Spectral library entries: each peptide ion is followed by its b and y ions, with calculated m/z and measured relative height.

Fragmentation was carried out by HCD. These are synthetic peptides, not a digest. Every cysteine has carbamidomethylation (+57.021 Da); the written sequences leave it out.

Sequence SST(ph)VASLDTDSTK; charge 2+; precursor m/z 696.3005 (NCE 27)
147.113 <40> [y1] 175.071 <60> [b2] 335.193 <30> [y3] 356.085 <100> [b3] 450.219 <40> [y4] 455.154 <50> [b4] 469.227 <40> [y9(2+)] 526.191 <40> [b5] 551.267 <160> [y5] 666.294 <190> [y6]
779.378 <130> [y7] 866.410 <579> [y8] 937.447 <999> [y9] 1036.516 <140> [y10]

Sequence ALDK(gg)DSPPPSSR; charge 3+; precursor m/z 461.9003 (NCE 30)
175.119 <100> [y1] 185.128 <110> [b2] 223.622 <20> [y4(2+)] 262.151 <20> [y2] 272.148 <160> [y5(2+)] 300.155 <20> [b3] 320.674 <270> [y6(2+)] 349.183 <50> [y3] 446.236 <999> [y4] 543.289 <999> [y5]
600.286 <40> [y10(2+)] 640.341 <240> [y6] 727.373 <100> [y7] 744.352 <270> [b6] 841.405 <40> [b7] 842.400 <90> [y8]

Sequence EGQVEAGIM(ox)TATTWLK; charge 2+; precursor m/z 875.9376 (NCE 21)
147.113 <176> [y1] 260.197 <118> [y2] 315.130 <411> [b3] 414.198 <353> [b4] 446.276 <118> [y3] 543.241 <353> [b5] 547.324 <176> [y4] 614.278 <470> [b6] 648.372 <235> [y5] 671.299 <118> [b7]
719.409 <118> [y6] 782.906 <59> [y14(2+)] 784.384 <235> [b8] 820.456 <235> [y7] 967.492 <470> [y8] 1080.576 <176> [y9] 1137.597 <999> [y10] 1208.634 <881> [y11] 1337.677 <646> [y12] 1436.745 <176> [y13]

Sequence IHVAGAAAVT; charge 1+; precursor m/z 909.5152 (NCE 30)
251.150 <819> [b2] 350.219 <979> [b3] 421.256 <330> [b4] 478.277 <240> [b5] 549.314 <599> [b6] 620.352 <709> [b7] 691.389 <999> [b8] 790.457 <490> [b9] 796.431 <100> [y9]

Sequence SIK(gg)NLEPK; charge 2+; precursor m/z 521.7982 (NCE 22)
147.113 <50> [y1] 201.123 <310> [b2] 244.166 <819> [y2] 373.208 <160> [y3] 421.740 <609> [y6(2+)] 443.261 <250> [b3] 478.282 <90> [y7(2+)] 486.292 <60> [y4] 557.304 <30> [b4] 600.335 <350> [y5]
670.388 <130> [b5] 799.431 <519> [b6] 842.473 <999> [y6] 896.484 <30> [b7]

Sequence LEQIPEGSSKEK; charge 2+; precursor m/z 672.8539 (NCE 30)
147.113 <10> [y1] 243.134 <110> [b2] 371.193 <559> [b3] 431.219 <50> [y8(2+)] 484.277 <80> [b4] 551.791 <40> [y10(2+)] 616.312 <30> [y11(2+)] 635.336 <50> [y6] 764.378 <20> [y7] 861.431 <999> [y8]
974.515 <110> [y9] 1102.574 <50> [y10]

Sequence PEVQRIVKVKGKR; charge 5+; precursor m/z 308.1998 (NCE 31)
175.119 <500> [y1] 180.621 <30> [y3(2+)] 227.103 <220> [b2] 244.669 <220> [y4(2+)] 294.203 <260> [y5(2+)] 303.214 <60> [y2] 305.669 <839> [b5(2+)] 326.171 <60> [b3] 358.250 <230> [y6(2+)] 360.235 <999> [y3]
361.921 <90> [y9(3+)] 362.211 <80> [b6(2+)] 393.252 <100> [b10(3+)] 404.607 <160> [y10(3+)] 407.785 <60> [y7(2+)] 411.745 <20> [b7(2+)] 437.630 <60> [y11(3+)] 464.327 <20> [y8(2+)] 488.330 <839> [y4] 587.399 <360> [y5]
606.407 <10> [y10(2+)] 610.331 <100> [b5] 715.494 <40> [y6] 723.415 <30> [b6]